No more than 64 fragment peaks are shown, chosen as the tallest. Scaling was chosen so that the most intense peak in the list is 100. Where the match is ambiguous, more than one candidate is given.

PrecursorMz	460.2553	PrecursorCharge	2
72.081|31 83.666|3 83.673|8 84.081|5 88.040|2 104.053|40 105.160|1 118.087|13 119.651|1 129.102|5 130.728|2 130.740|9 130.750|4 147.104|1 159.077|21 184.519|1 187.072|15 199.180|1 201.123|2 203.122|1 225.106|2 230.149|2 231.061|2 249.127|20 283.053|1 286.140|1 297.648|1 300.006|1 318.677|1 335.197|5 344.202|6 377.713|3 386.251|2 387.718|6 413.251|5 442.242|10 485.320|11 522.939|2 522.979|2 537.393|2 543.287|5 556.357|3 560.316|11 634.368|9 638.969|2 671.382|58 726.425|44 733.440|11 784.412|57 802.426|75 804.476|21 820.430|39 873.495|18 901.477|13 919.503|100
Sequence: DAVRTKMV
Assignment confidence: 0.99
Molecular formula: C38H70N12O12S
Calculated mass: 918.4957 Da
Intensity explained: 71%
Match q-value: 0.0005
Identified fragments:
  72.081 imm(V)
  84.081 imm(K-NH3)
  88.040 a1
  104.053 imm(M)
  118.087 y1
  159.077 a2
  187.072 b2
  230.149 int. TK
  249.127 y2
  286.140 b3
  386.251 int. RTK
  442.242 b4
  485.320 int. VRTK
  543.287 b5
  634.368 y5
  671.382 b6
  733.440 y6
  784.412 b7-H2O
  802.426 b7
  804.476 y7
  919.503 p

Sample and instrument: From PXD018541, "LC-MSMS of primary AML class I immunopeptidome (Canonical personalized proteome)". Material from Homo sapiens was analysed. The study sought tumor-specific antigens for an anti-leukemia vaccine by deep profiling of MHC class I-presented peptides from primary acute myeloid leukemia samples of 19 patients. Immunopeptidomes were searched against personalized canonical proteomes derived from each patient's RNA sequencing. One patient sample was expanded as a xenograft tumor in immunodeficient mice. Sample conditions: material: leukemic blasts; clinical group: acute myeloid leukemia; extract: MHC class I peptides. Was there a digestion step? No, the peptides were measured without protease treatment. Which instrument? Q Exactive HF.